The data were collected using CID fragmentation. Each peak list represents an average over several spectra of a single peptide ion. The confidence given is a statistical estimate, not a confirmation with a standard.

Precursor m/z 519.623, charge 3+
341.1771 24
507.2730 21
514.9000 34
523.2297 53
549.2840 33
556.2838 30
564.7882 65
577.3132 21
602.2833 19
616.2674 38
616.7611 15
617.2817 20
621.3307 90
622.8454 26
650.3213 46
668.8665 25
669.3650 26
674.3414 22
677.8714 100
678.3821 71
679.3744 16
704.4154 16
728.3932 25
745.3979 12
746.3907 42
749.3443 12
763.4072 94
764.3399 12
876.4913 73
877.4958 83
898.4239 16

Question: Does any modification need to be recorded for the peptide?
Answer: Yes, specifically deamidation on N5.

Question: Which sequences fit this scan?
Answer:
1. TTLLN(+0.98)HILTAHHGK (very high, 99%)

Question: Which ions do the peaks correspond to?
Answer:
  549.2840 y_5
  650.3213 y_6
  763.4072 y_7
  876.4913 y_8
  507.2730 y_9 2+
  564.7882 y_10 2+
  621.3307 y_11 2+
  677.8714 y_12 2+
  728.3932 y_13 2+
  341.1771 b_6 2+
  745.3979 y_7-H2O
  746.3907 y_7-NH3
  669.3650 y_12-NH3 2+
  678.3821 y_12 2+ isotope

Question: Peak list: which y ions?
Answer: y5, y6, y7, y8, y9, y10, y11, y12 and y13.